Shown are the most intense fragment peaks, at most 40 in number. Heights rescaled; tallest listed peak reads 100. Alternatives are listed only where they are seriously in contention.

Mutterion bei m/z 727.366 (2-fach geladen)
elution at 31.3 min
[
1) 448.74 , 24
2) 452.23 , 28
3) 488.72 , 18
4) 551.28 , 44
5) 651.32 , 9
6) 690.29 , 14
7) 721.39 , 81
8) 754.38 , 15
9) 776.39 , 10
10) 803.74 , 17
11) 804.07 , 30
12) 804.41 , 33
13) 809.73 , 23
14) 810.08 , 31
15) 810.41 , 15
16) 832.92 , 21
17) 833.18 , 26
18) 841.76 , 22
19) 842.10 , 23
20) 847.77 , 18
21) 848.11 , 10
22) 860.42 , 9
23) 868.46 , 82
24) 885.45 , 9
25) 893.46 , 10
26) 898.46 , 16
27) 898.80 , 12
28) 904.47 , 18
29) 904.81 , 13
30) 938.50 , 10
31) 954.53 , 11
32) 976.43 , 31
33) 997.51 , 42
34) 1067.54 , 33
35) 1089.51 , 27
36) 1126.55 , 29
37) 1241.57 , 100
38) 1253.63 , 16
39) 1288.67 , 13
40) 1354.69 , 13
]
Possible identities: {"VLDEEFGIVKGTM[+15.9949]": "confident, 99%"}
Mods: oxidation on M13; Calculated monoisotopic mass: 1452.7170 Da; Explained intensity: 42%; Bond coverage: 8 of 12; Precursor neutral mass: 1452.717 Da; Cleavage: one end was not made by the enzyme
Fragment ions:
- 452.23: y4
- 551.28: y5
- 721.39: y7
- 868.46: y8
- 997.51: y9
- 1126.55: y10
- 1241.57: y11
- 1288.67: b12

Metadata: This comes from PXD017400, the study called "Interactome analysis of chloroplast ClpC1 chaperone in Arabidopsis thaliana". Sample origin: Arabidopsis thaliana. The sample was digested using trypsin. Instrument = Q Exactive.